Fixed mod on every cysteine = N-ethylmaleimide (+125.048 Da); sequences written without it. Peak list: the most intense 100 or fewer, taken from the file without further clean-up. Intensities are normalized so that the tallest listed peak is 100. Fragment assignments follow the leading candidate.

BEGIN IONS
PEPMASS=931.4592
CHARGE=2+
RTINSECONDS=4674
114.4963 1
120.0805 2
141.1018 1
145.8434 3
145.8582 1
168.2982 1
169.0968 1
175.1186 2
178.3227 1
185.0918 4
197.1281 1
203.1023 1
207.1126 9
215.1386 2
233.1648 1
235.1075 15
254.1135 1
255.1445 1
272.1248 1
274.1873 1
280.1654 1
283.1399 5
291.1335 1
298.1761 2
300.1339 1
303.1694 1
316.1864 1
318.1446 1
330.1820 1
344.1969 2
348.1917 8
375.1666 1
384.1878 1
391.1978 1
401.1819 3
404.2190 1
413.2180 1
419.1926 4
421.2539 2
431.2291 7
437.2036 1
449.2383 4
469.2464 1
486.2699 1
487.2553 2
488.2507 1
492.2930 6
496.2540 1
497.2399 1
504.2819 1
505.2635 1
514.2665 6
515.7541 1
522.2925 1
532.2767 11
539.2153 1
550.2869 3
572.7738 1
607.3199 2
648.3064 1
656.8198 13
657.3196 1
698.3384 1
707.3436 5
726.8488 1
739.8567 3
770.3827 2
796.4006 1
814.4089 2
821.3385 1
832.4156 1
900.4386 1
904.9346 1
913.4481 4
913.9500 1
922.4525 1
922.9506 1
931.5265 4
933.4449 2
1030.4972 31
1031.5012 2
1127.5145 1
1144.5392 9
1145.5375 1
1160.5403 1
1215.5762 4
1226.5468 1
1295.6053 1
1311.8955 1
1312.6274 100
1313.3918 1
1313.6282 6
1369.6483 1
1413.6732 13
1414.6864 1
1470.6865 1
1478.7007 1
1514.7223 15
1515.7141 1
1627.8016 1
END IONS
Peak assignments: y1 = 175.1186, y2 = 274.1873, y3 = 421.2539, y4 = 492.2930, y5 = 607.3199, y6 = 770.3827, y7 = 933.4449, y8 = 1030.4972, y8++ = 515.7541, y9 = 1144.5392, y9++ = 572.7738, y10 = 1215.5762, y11 = 1312.6274, y11++ = 656.8198, y12 = 1413.6732, y12++ = 707.3436, y13 = 1514.7223, y14 = 1627.8016, y14++ = 814.4089, b2 = 235.1075, b3 = 348.1917, b4 = 449.2383, b5 = 550.2869, b8 = 832.4156, y9-NH3 = 1127.5145, y11-NH3 = 1295.6053, y11-NH3++ = 648.3064, y12-H2O++ = 698.3384, b3-H2O = 330.1820, b4-H2O = 431.2291, b5-H2O = 532.2767, a2 = 207.1126, a5 = 522.2925, prec-H2O++ = 922.4525, internal PA-CO = 141.1018, internal PA = 169.0968, internal TT-H2O = 185.0918, internal IT-H2O = 197.1281, internal TT = 203.1023, internal IT = 215.1386, internal PAN = 283.1399, internal ITT-H2O = 298.1761, internal ITT = 316.1864, internal NPY = 375.1666, internal TPAN = 384.1878, internal PYYD = 539.2153, immonium F = 120.0805, y11++ M+1 = 657.3196, prec-H2O++ M+1 = 922.9506, y8 M+1 = 1031.5012, y9 M+1 = 1145.5375, y11 M+1 = 1313.6282, y12 M+1 = 1414.6864, y13 M+1 = 1515.7141
Proposed peptides:
- SFITTPANPYYDAFVR [99%]
Elemental formula: C88H124N20O25 | Error: -0.4 ppm | Share of listed intensity explained: 84% | Bond coverage: 14 of 15 | Neutral mass: 1860.904 Da | Order not fixed by the main ion series: S1-F2

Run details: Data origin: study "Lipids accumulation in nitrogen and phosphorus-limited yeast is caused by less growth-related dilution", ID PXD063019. Species listed for the study: Yarrowia lipolytica and Rhodotorula toruloides. Enzyme: trypsin. Fragmentation mode: HCD.